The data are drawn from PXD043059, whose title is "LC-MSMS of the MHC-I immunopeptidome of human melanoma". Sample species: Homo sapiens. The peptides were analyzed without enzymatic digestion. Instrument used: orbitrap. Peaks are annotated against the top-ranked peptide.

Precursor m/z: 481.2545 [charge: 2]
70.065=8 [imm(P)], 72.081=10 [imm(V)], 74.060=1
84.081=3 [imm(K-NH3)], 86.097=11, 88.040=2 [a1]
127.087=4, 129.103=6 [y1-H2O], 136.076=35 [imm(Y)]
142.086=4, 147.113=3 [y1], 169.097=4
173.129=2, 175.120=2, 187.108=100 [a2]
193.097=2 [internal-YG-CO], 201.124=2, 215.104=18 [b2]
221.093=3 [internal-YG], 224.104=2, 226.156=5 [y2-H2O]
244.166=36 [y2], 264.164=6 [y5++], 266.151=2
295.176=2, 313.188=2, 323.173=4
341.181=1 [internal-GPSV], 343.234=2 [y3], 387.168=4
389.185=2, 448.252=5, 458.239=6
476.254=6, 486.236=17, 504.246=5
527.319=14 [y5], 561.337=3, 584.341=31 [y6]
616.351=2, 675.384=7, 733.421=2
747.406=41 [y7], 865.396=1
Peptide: DVYGPSVPK
Confidence in the match: 99%
Mods: none; Molecular formula: C44H68N10O14; Precursor mass error: +2.9 ppm; Explained intensity: 76%; Bonds covered: 6 of 8; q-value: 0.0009; Taxon: Homo sapiens; Neutral mass: 960.494 Da